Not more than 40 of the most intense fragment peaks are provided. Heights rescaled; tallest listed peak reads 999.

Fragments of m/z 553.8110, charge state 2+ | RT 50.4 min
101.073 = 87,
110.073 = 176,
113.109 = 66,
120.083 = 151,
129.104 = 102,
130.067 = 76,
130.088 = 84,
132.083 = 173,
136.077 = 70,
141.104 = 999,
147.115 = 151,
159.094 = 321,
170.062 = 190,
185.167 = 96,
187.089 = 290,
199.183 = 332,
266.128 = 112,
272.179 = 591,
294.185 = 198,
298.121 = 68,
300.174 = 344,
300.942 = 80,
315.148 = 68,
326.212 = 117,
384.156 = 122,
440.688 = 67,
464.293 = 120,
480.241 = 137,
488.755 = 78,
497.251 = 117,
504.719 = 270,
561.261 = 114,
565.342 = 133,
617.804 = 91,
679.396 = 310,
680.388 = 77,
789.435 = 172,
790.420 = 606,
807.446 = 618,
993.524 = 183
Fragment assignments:
- y1 +K, 147.115
- y2 +F, 294.185
- y4 +GL, 464.293
- y5 +T, 565.342
- y7 +QN, 807.446
- y8 +W, 993.524
- b2 +LW, 300.174
- y1-H2O, 129.104
- y1-NH3, 130.088
- y7-H2O, 789.435
- y7-NH3, 790.420
- y8-NH3 2+, 488.755
- a2, 272.179
- internal WQ, 315.148
- imm Q, 101.073
- imm F, 120.083
- imm W, 159.094
Possible sequences:
1) LWQNTGLFK [0.99]
Modified residues: none; Elemental formula: C53H79N13O13; Error: +13.9 ppm; Explained intensity: 49%; Cleavages seen: 6 of 8; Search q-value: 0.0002; Order taken from the database: Q3-N4, G6-L7

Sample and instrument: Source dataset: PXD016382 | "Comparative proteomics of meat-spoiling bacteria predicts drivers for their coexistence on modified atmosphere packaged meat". Recorded for this sample: material: bacterial cells; medium: meat simulation medium; time: exponential growth phase. The proteins were cleaved with trypsin. How were the spectra acquired? On Q Exactive HF-X, using HCD.